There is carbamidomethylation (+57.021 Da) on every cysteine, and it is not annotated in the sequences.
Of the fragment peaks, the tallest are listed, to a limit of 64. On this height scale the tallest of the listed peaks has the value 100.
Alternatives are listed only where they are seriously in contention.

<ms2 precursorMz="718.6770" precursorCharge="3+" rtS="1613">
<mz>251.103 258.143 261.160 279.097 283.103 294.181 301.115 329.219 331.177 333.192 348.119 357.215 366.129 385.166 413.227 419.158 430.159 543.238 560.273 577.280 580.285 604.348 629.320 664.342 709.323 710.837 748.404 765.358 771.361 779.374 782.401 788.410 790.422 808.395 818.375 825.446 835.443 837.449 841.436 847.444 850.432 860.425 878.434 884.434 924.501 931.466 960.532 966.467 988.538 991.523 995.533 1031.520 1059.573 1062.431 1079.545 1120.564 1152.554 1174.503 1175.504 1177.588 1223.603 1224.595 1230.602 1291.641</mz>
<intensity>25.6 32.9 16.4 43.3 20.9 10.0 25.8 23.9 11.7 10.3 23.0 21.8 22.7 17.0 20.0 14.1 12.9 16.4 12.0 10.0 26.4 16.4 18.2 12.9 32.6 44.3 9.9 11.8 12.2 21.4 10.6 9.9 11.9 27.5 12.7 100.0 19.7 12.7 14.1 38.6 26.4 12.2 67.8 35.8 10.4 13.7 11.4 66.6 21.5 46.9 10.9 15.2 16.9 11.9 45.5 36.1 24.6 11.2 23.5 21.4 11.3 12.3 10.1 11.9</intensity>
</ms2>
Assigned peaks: 333.19 [y2]; 604.35 [y5]; 790.42 [y6]; 847.44 [y7]; 960.53 [y8]; 279.10 [b2]; 366.13 [b3]; 850.43 [y17-H2O 2+]; 348.12 [b3-H2O]; 419.16 [b4-H2O]; 251.10 [a2]
Candidate peptides:
1. YDSAPATDGSGTALGWTVAWK: 0.90
Elemental formula: C97H140N24O32
Explained intensity: 17%

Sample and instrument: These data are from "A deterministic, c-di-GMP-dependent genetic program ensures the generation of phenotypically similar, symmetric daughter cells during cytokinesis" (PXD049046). Derived from Myxococcus xanthus. Sample conditions: material: cells; treatment: biotin 100 µM and cephalexin 35 µg/ml; time: 4 h; medium: 1% CTT liquid medium; extract: streptavidin enrichment of biotinylated proteins, on-bead tryptic digest. Digest: trypsin. These are HCD spectra acquired on Orbitrap Exploris 480.